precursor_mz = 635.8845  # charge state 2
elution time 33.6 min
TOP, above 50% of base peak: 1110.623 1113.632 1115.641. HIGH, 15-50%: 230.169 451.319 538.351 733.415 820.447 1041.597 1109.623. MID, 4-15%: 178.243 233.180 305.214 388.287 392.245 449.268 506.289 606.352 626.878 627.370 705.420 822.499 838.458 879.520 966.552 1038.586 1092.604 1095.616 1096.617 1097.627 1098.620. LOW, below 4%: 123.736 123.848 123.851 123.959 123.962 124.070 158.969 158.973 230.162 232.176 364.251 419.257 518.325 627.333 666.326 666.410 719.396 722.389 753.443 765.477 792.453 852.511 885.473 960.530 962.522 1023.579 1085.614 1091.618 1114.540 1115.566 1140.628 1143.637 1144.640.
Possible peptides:
- [TMTpro]-SGGQVSK[TMTpro] | good, 95%
Calculated mass: 1269.7538 Da | Error: +0.5 ppm | Intensity explained: 27% | Cleavages seen: 5 of 6 | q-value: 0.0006 | Taxon: Homo sapiens | Observed mass: 1269.754 Da
What each peak is: 305.214: whole tag, 364.251: a1, 392.245: b1, 449.268: b2, 451.319: y1, 506.289: b3, 538.351: y2, 626.878: prec-H2O++, 627.370: prec-NH3++, 705.420: a5, 733.415: b5, 765.477: y4, 792.453: a6, 820.447: b6, 822.499: y5, 879.520: y6

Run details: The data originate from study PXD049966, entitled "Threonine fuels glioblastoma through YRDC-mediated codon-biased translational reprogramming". The sample was sourced from Homo sapiens. The study asks how threonine and the tRNA t6A-modifying enzyme YRDC support elevated translation in glioblastoma stem cells. Proteomes of patient-derived glioblastoma stem cells grown in control or threonine-altered medium were compared using multiplexed TMTpro labelling. Recorded for this sample: strain: GSC456; material: glioblastoma stem cells; health: glioblastoma; fraction: 04. Protease for the digest: trypsin. Mass spectrometer: Orbitrap Fusion Lumos. Fragmentation method: HCD.